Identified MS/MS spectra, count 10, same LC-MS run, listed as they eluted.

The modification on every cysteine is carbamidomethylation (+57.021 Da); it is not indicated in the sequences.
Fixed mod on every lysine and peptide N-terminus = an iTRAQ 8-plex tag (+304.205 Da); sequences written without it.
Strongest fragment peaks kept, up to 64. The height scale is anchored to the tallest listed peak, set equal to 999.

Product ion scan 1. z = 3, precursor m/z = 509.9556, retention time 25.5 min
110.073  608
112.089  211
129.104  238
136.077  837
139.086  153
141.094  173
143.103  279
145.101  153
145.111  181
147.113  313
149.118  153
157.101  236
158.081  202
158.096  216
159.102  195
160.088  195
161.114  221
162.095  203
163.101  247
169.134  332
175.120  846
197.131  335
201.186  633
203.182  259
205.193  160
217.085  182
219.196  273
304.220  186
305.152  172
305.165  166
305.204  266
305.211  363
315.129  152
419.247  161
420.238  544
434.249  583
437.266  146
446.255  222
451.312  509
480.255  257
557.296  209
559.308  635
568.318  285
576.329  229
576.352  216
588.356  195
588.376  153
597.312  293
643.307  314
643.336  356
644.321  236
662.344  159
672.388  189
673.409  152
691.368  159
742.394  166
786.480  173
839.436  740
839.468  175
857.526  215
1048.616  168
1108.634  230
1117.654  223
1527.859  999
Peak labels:
m/z 175.120: y1+ +R
m/z 480.255: y4+ +SAF
m/z 643.307: y5+ +Y
m/z 742.394: y6+ +V
m/z 839.436: y7+ +P
m/z 1108.634: y9+ +RI
m/z 420.238: b1+ +D
m/z 576.352: b2+ +R
m/z 786.480: b4+ +IP
m/z 1048.616: b6+ +VY
m/z 568.318: b7++ +S
m/z 305.165: y2-NH3+
m/z 559.308: b2-NH3+
m/z 672.388: b3-NH3+
m/z 1527.859: precursor+
m/z 136.077: immonium Y
m/z 305.211: intact tag
Call: DRIPVYSAFR (99%)

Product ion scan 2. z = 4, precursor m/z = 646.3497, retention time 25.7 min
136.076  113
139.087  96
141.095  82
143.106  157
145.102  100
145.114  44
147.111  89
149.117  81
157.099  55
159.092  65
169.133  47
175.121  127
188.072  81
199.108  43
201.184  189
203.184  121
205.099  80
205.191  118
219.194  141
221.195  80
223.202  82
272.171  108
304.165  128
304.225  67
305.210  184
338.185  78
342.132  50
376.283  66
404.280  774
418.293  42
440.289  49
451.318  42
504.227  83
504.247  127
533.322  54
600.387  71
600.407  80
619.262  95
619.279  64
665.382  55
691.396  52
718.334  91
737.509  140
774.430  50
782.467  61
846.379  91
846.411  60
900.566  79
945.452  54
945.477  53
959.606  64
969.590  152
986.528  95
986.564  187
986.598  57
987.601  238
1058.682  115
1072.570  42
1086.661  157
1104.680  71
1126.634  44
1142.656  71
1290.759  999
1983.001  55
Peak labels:
m/z 175.121: y1+ +R
m/z 304.165: y2+ +E
m/z 504.247: y4+ +AE
m/z 619.262: y5+ +D
m/z 718.334: y6+ +V
m/z 846.379: y7+ +Q
m/z 945.452: y8+ +V
m/z 1983.001: y14+
m/z 404.280: b1+ +V
m/z 600.407: b3+ +PV
m/z 376.283: a1+
m/z 342.132: PED internal
m/z 774.430: PEDK internal
m/z 136.076: immonium Y
Call: VPVPEDKYTVQVDAEER (99%)

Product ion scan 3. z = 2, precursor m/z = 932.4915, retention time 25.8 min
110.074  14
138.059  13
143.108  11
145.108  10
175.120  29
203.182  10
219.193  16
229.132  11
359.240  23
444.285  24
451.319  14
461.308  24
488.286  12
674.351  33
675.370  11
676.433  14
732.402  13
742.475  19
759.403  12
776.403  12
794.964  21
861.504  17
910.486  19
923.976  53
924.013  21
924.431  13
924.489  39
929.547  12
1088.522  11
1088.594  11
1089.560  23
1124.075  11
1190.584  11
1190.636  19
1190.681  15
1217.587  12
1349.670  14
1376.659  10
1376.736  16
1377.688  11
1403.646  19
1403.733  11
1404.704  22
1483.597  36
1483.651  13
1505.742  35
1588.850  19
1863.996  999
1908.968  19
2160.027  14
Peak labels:
m/z 175.120: y1+ +R
m/z 359.240: y3+ +IA
m/z 488.286: y4+ +E
m/z 674.351: y6+ +GE
m/z 1217.587: y11+
m/z 461.308: b1+ +R
m/z 1190.636: b7+
m/z 1376.736: b9+ +GE
m/z 1505.742: b10+ +E
m/z 229.132: y2-NH3+
m/z 759.403: b3-NH3+
m/z 923.976: precursor-NH3++
m/z 1863.996: precursor+
Call: RWELTAEGEEIAR (90%)

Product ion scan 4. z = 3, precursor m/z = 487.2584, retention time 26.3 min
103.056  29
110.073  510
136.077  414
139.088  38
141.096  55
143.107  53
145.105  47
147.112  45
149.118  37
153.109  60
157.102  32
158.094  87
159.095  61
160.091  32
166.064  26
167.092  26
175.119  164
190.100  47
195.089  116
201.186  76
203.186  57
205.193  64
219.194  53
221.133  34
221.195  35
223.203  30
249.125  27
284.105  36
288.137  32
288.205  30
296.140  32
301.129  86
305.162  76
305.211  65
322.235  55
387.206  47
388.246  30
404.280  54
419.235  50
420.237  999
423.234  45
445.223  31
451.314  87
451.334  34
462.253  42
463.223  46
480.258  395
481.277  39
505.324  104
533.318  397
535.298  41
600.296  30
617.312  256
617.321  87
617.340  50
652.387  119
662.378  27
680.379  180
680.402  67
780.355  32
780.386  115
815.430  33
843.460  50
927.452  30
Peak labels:
m/z 175.119: y1+ +R
m/z 423.234: y3+ +TF
m/z 480.258: y4+ +G
m/z 617.312: y5+ +H
m/z 780.386: y6+ +Y
m/z 927.452: y7+ +F
m/z 420.237: b1+ +D
m/z 533.318: b2+ +L
m/z 680.402: b3+ +F
m/z 843.460: b4+ +Y
m/z 158.094: y1-NH3+
m/z 305.162: y2-NH3+
m/z 462.253: y4-H2O+
m/z 463.223: y4-NH3+
m/z 600.296: y5-NH3+
m/z 662.378: b3-H2O+
m/z 505.324: a2+
m/z 652.387: a3+
m/z 167.092: HG-CO internal
m/z 195.089: HG internal
m/z 249.125: TF internal
m/z 301.129: YH internal
m/z 110.073: immonium H
m/z 136.077: immonium Y
m/z 305.211: intact tag
Call: DLFYHGTFR (99%)

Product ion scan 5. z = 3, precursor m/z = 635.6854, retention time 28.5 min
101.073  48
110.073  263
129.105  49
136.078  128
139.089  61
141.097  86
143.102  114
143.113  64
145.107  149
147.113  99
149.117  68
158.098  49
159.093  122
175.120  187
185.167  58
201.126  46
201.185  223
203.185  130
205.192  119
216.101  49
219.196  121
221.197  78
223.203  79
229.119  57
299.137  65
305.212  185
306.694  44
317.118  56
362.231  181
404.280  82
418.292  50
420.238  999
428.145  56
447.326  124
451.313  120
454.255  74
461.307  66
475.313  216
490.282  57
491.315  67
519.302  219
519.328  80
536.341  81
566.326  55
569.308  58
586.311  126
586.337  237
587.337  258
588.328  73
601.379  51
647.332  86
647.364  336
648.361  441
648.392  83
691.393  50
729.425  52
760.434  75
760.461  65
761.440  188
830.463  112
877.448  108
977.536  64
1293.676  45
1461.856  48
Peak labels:
m/z 175.120: y1+ +R
m/z 601.379: y5+
m/z 729.425: y6+ +Q
m/z 830.463: y7+ +T
m/z 977.536: y8+ +F
m/z 1293.676: y11+ +SQT
m/z 647.332: y11++
m/z 362.231: b1+ +G
m/z 475.313: b2+ +L
m/z 306.694: b3++ +H
m/z 447.326: a2+
m/z 110.073: immonium H
m/z 305.212: intact tag
Call: GLHSQTFTQALLER (99%)

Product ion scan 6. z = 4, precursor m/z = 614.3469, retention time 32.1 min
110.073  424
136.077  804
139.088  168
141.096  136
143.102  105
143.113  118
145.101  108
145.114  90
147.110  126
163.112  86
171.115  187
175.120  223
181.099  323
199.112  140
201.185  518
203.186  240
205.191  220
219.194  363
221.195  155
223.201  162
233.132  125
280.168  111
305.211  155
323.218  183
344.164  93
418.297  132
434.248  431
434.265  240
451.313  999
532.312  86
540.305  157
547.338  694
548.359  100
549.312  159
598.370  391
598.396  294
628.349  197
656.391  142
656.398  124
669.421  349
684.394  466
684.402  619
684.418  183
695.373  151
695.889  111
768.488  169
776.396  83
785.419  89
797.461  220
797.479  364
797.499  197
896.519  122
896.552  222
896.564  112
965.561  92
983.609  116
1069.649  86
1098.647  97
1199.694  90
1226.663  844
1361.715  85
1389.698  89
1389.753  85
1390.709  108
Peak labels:
m/z 451.313: y1+ +K
m/z 598.396: y2+ +F
m/z 669.421: y3+ +A
m/z 768.488: y4+ +V
m/z 434.248: b1+ +E
m/z 547.338: b2+ +I
m/z 684.402: b3+ +H
m/z 797.479: b4+ +L
m/z 896.552: b5+ +V
m/z 549.312: b7++ +SN
m/z 1226.663: b8+ +E
m/z 1389.753: b9+ +Y
m/z 695.373: b9++
m/z 965.561: b6-H2O+
m/z 540.305: b7-H2O++
m/z 785.419: b11-H2O++
m/z 656.398: a3+
m/z 110.073: immonium H
m/z 136.077: immonium Y
m/z 305.211: intact tag
Call: EIHLVSNEYPTVVAFK (99%)

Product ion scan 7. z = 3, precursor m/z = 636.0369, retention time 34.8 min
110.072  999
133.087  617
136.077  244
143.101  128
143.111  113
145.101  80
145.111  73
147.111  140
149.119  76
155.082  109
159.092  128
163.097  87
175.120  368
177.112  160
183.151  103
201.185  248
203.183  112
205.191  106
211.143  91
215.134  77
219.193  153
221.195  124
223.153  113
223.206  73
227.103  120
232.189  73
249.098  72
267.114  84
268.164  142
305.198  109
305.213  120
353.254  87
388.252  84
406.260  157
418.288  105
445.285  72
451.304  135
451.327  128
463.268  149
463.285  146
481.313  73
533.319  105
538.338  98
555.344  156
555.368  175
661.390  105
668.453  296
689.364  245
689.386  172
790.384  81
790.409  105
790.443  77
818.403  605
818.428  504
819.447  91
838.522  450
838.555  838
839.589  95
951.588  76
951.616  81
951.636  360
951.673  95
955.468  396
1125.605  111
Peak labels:
m/z 175.120: y1+ +R
m/z 555.368: y5+
m/z 668.453: y6+ +L
m/z 838.555: y8+ +GI
m/z 951.636: y9+ +L
m/z 406.260: b1+ +T
m/z 463.285: b2+ +G
m/z 689.386: b4+ +PE
m/z 818.428: b5+ +E
m/z 955.468: b6+ +H
m/z 1125.605: b8+ +LG
m/z 481.313: y4-NH3+
m/z 538.338: y5-NH3+
m/z 661.390: a4+
m/z 155.082: GP internal
m/z 227.103: PE internal
m/z 110.072: immonium H
m/z 305.213: intact tag
Call: TGPEEHLGILGPLLR (99%)

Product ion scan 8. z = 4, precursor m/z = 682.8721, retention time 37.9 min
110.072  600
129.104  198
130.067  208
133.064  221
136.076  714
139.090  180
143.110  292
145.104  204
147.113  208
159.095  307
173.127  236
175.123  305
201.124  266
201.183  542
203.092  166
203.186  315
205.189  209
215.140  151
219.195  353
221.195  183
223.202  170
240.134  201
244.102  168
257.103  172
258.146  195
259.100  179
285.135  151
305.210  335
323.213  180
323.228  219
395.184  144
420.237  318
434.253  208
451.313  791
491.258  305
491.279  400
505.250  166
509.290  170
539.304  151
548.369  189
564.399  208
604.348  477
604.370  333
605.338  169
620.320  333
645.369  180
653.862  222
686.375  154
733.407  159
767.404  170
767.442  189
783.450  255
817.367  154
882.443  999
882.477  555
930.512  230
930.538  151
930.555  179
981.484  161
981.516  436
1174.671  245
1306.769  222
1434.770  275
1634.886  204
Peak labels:
m/z 451.313: y1+ +K
m/z 930.538: y5+
m/z 605.338: y8++ +AAH
m/z 653.862: y9++ +P
m/z 1434.770: y11+ +GA
m/z 767.442: y12++ +V
m/z 1634.886: y13+ +T
m/z 420.237: b1+ +D
m/z 491.279: b2+ +A
m/z 604.370: b3+ +L
m/z 882.443: b5+ +YD
m/z 981.516: b6+ +V
m/z 240.134: APA internal
m/z 258.146: TVG internal
m/z 110.072: immonium H
m/z 136.076: immonium Y
m/z 305.210: intact tag
Call: DALYDVITVGAPAAHFQGFK (99%)

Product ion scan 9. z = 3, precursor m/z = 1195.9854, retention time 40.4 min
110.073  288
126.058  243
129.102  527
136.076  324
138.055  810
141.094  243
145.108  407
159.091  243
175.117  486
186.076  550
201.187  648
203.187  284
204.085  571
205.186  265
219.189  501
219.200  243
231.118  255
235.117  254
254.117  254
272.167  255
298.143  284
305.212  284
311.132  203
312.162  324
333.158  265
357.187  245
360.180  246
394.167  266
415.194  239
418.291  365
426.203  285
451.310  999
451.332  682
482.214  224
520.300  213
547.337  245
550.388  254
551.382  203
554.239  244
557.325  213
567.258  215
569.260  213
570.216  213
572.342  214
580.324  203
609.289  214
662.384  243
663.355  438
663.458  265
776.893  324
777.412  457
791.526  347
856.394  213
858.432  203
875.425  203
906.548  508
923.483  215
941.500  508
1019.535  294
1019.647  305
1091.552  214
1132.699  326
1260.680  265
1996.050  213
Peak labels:
m/z 451.310: y1+ +K
m/z 550.388: y2+ +V
m/z 663.458: y3+ +L
m/z 791.526: y4+ +Q
m/z 906.548: y5+ +D
m/z 1019.647: y6+ +L
m/z 418.291: b1+ +L
m/z 547.337: b2+ +E
m/z 941.500: b11++
m/z 305.212: intact tag
Call: LEDKDDLDVTELTNEDLLDQLVK (90%)

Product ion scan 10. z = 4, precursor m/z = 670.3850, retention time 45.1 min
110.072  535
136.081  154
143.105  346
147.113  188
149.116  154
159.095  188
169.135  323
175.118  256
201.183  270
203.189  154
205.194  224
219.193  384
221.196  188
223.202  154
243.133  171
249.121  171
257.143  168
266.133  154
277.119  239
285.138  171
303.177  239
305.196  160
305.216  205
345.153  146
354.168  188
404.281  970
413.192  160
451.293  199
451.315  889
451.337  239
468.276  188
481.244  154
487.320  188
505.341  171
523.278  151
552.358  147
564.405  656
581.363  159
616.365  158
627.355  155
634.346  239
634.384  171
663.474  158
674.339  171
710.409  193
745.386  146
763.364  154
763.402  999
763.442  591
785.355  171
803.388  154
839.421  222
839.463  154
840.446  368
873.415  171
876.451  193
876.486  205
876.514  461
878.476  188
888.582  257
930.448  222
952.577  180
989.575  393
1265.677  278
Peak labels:
m/z 451.315: y1+ +K
m/z 564.405: y2+ +I
m/z 663.474: y3+ +V
m/z 888.582: y6+ +AGP
m/z 404.281: b1+ +V
m/z 763.402: b4+ +TEE
m/z 876.486: b5+ +L
m/z 989.575: b6+ +L
m/z 1265.677: b8+ +FE
m/z 763.442: y11-NH3++
m/z 487.320: b2-H2O+
m/z 616.365: b3-H2O+
m/z 745.386: b4-H2O+
m/z 413.192: FHQ internal
m/z 110.072: immonium H
Call: VTEELLFELFHQAGPVIK (99%)

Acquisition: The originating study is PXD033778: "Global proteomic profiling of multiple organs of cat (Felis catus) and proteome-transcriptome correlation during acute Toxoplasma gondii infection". Organism of origin: Felis catus. Conditions of this sample: time: 7 days post-infection. Digestion of the proteins employed trypsin. The spectra were recorded on TripleTOF 5600.